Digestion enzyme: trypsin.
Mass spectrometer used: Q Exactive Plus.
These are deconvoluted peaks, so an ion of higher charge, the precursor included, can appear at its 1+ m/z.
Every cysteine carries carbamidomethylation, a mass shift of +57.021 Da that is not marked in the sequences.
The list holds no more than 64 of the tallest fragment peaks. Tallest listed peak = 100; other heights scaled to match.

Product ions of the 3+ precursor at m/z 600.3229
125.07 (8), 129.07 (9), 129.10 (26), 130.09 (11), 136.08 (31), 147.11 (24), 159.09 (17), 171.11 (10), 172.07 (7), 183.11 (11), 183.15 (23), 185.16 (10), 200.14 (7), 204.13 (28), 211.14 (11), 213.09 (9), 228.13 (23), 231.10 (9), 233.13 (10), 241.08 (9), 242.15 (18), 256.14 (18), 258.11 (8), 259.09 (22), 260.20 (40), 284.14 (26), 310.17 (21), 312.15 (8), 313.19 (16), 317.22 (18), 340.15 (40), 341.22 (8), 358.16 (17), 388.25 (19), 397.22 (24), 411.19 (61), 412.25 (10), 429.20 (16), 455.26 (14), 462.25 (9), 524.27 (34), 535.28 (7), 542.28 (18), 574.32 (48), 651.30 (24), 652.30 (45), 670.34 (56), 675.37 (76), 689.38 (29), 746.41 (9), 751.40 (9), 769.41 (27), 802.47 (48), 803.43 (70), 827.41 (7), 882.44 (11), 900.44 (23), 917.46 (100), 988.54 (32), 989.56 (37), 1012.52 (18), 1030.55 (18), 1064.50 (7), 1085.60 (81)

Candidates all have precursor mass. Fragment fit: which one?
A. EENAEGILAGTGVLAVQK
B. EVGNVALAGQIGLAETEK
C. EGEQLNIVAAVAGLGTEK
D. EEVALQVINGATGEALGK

D = EEVALQVINGATGEALGK.

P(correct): 99%
Identified fragments:
129.07	internal GA
129.10	y(1)-H2O
130.09	y(1)-NH3
147.11	y(1)
171.11	internal VA
172.07	internal NG
200.14	internal QV-CO
204.13	y(2)
228.13	internal QV
231.10	a(2)
241.08	b(2)-H2O
242.15	internal LQ
258.11	internal GEA
259.09	b(2)
313.19	internal ALQ
317.22	y(3)
340.15	b(3)-H2O
341.22	internal LQV
358.16	b(3)
388.25	y(4)
411.19	b(4)-H2O
412.25	internal VALQ
429.20	b(4)
455.26	internal QVIN
524.27	b(5)-H2O
542.28	b(5)
574.32	y(6)
670.34	b(6)
675.37	y(7)
746.41	y(8)
751.40	b(7)-H2O
769.41	b(7)
803.43	y(9)
900.44	y(10)-NH3
917.46	y(10)
1030.55	y(11)